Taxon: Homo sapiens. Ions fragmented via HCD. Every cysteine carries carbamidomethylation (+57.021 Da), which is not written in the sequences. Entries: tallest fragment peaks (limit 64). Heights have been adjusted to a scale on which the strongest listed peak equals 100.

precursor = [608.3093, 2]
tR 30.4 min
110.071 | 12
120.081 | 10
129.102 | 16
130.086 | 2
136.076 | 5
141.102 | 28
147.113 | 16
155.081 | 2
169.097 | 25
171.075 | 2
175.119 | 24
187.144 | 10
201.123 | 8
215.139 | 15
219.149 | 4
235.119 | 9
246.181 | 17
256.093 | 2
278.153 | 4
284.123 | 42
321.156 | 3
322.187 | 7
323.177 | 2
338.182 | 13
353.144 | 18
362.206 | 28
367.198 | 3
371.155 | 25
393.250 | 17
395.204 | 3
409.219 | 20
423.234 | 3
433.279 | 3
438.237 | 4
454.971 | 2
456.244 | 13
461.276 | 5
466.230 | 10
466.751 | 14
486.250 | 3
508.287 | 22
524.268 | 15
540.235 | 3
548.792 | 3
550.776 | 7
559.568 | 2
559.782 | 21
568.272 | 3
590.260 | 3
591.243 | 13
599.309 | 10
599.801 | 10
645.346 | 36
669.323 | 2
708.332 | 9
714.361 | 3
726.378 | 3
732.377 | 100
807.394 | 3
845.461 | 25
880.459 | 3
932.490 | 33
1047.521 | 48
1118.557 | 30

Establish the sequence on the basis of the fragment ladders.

Precursor (2+) at m/z 608.3093: neutral mass 1214.604 Da.

y series, reading in from the C-terminus, initial value water plus a proton (19.018):
y1 175.119: +156.101 = R
y2 338.182: +163.063 = Y
y3 409.219: +71.037 = A
y4 508.287: +99.068 = V
y5 645.346: +137.059 = H
y6 732.377: +87.031 = S
y7 845.461: +113.084 = L/I
y8 932.490: +87.029 = S
y9 1047.521: +115.031 = D
y10 1118.557: +71.036 = A
Going from the last y ion to the whole peptide (MH+): 97.05 = P

The b ions, taken from the N-terminus, build up from a proton (1.007):
b2 169.097: +168.090 = possibly A + P (order not shown)
b3 284.123: +115.026 = D
b4 371.155: +87.032 = S
b 708.332: +337.177 = a gap that this step does not resolve
b 807.394: +99.062 = V
Between the last b ion and the whole peptide (MH+ - H2O): 390.21 = a gap that this step does not resolve

The peptide assignment is PADSISHVAYR, for which the calculated mass is 1214.604 Da. These steps cannot tell L from I.

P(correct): 99%
Identified fragments: 732.377 = y6, 1047.521 = y9, 284.123 = b3, 645.346 = y5, 932.490 = y8, 1118.557 = y10, 141.102 = a2, 845.461 = y7, 169.097 = b2, 371.155 = b4, 175.119 = y1, 508.287 = y4, 559.782 = y10++, 409.219 = y3, 353.144 = b4-H2O, 524.268 = y9++, 466.751 = y8++, 338.182 = y2, 110.071 = imm H, 599.309 = parent-H2O++, 599.801 = parent-NH3++, 466.230 = b5-H2O, 708.332 = b7, 201.123 = internal SI, 550.776 = y10-H2O++, 136.076 = imm Y, 395.204 = internal SHVA, 807.394 = b8, 321.156 = y2-NH3, 714.361 = y6-H2O, 423.234 = y7++, 323.177 = y5++